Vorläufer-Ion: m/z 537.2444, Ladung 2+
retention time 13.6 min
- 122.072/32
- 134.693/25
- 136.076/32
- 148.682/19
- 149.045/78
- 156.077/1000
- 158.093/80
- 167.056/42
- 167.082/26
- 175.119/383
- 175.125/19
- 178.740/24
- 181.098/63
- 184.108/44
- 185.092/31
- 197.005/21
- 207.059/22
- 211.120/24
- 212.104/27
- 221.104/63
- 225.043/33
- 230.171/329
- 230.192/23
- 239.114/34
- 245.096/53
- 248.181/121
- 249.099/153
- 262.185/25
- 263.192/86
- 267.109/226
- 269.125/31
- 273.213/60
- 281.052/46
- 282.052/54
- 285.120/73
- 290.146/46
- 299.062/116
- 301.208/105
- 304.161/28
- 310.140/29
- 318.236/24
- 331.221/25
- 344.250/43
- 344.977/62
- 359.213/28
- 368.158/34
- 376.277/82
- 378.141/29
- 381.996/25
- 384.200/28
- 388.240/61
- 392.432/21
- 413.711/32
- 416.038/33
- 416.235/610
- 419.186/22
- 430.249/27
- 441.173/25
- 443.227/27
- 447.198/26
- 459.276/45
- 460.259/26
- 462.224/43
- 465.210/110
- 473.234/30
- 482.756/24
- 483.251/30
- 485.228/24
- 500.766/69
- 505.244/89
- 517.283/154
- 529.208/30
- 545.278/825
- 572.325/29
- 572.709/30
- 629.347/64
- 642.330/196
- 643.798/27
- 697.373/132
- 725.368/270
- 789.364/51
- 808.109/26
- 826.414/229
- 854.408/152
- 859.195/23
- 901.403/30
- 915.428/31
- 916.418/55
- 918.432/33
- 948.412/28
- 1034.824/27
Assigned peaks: y1 = 156.077; whole tag = 230.171; int. PM[Oxidation] = 245.096; y2-H2O = 267.109; a1 = 273.213; y2 = 285.120; b1 = 301.208; y3-CH4SO = 368.158; y6-H2O++ = 378.141; a2 = 388.240; b2 = 416.235; y4-CH4SO = 465.210; precursor-CH4SO++ = 505.244; a3 = 517.283; y4 = 529.208; b3 = 545.278; b4 = 642.330; b5-CH4SO = 725.368; b5 = 789.364; b6-CH4SO = 854.408
Likeliest peptide: [TMT6plex]-ADEPM[Oxidation]EH
Match confidence: 0.99
PTMs: a TMT 6/10/11-plex tag on the N-terminus and oxidation on M5; Molecular formula: C41[13C]4H69N10[15N]O17S; Precursor mass error: +4.1 ppm; Matched intensity: 56%; Protein match: Proteasome subunit alpha type-1 (Psma1, Q9R1P4); Neutral mass: 1072.474 Da; Stretches of unproven order: none

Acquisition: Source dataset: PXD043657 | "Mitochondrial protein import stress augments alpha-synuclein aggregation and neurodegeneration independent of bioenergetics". In terms of species, the sample is from Mus musculus. Recorded for this sample: material: spinal cord, Triton X-100 insoluble fraction; extract: 0.5% Triton X-100 insoluble fraction. The sample was digested using trypsin. The spectra were recorded on Orbitrap Fusion Lumos.